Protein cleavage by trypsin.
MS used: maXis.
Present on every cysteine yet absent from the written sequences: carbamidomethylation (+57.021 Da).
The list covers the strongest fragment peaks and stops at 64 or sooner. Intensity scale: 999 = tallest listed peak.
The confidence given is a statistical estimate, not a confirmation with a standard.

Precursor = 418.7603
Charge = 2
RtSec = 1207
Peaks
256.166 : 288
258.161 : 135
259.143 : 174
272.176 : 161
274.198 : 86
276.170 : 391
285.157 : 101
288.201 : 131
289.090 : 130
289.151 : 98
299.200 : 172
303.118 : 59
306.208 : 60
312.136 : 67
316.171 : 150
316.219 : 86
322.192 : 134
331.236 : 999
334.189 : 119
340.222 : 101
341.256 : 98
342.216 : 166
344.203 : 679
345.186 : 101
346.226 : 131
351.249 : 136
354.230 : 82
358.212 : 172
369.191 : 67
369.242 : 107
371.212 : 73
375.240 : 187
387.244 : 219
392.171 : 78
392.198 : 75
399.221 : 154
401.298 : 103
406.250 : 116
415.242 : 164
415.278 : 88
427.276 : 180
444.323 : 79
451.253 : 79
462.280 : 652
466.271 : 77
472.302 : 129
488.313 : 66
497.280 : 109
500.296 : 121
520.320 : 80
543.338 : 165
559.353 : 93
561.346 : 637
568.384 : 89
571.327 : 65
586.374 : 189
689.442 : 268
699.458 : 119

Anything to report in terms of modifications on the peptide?
The answer is no.

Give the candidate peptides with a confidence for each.
FKVMLAK, probability 0.95

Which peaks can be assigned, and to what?
331.236 [y3], 462.280 [y4], 561.346 [y5], 689.442 [y6], 276.170 [b2], 375.240 [b3], 258.161 [b2-H2O], 259.143 [b2-NH3], 358.212 [b3-NH3], 316.171 [int. MLA], 344.203 [int. VML], 415.242 [int. VMLA]

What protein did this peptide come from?
Predicted protein (F2EDB5), residues 108 to 114 (other genes whose proteins hold it: 1).

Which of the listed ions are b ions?
b2 and b3.